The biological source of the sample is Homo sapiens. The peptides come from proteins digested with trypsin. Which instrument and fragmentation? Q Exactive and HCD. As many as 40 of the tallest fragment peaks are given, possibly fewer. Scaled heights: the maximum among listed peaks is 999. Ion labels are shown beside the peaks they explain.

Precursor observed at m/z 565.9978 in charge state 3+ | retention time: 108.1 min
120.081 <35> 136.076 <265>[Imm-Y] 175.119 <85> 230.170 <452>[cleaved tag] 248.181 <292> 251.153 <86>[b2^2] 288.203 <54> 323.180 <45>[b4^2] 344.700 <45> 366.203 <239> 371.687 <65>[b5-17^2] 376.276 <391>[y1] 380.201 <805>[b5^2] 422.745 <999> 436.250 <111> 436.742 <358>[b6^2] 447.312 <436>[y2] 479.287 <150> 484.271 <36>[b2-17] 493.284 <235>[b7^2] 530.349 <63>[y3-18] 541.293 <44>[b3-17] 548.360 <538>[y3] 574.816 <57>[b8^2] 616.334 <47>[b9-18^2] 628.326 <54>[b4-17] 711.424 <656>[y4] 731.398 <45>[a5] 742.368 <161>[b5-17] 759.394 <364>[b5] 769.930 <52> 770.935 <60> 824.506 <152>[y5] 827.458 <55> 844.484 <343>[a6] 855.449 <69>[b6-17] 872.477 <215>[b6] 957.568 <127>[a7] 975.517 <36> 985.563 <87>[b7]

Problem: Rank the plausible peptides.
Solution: (+229.16)-RDGSNIIYTAK(+229.16)
Confidence: 99%

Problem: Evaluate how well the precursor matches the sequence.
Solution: The calculated m/z comes out at 565.9980, for an error of -0.3 ppm.

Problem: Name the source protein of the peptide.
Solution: DnaJ homolog subfamily B member 4 (DNAJB4, Q9UDY4), residues 245 to 255.

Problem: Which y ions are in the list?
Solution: y1, y2, y3, y4 and y5.